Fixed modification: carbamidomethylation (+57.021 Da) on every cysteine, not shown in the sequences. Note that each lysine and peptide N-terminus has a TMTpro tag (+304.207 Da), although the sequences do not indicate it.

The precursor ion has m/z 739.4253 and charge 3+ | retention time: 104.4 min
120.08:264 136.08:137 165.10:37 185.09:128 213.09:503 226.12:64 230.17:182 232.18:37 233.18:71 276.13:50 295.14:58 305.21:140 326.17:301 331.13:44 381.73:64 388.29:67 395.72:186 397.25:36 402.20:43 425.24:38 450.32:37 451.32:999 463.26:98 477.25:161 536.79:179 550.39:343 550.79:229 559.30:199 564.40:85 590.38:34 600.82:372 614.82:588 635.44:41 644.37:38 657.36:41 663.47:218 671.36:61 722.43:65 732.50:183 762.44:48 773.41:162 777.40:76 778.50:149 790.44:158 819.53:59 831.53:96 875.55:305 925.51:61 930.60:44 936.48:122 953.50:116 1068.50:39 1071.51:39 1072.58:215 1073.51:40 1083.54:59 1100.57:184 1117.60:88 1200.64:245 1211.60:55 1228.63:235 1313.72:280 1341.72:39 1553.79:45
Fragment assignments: 451.32 -> y_1 +K, 550.39 -> y_2 +V, 663.47 -> y_3 +L, 778.50 -> y_4 +D, 875.55 -> y_5 +P, 790.44 -> b_4, 395.72 -> b_4^2+, 953.50 -> b_5 +Y, 477.25 -> b_5^2+, 1100.57 -> b_6 +F, 550.79 -> b_6^2+, 1228.63 -> b_7 +Q, 614.82 -> b_7^2+, 1341.72 -> b_8 +L, 671.36 -> b_8^2+, 1553.79 -> b_10 +PD, 777.40 -> b_10^2+, 644.37 -> b_3-NH3, 773.41 -> b_4-NH3, 936.48 -> b_5-NH3, 1083.54 -> b_6-NH3, 1211.60 -> b_7-NH3, 762.44 -> a_4, 925.51 -> a_5, 1072.58 -> a_6, 1200.64 -> a_7, 1313.72 -> a_8, 185.09 -> int(PD-CO), 213.09 -> int(PD), 276.13 -> int(FQ), 326.17 -> int(LPD), 425.24 -> int(PDLV), 120.08 -> immonium F, 136.08 -> immonium Y, 305.21 -> tag ion
Leading candidate: REAEYFQLPDLVK, 0.99
PTMs: only the fixed ones; Theoretical neutral mass: 2215.2498 Da; Protein's organism: Rattus norvegicus

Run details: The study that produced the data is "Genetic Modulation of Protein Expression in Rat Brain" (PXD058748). organism=Rattus norvegicus. Sample details: material: whole brain. Digestion was done with trypsin. The instrument in this experiment was Orbitrap Fusion; ions were fragmented by HCD.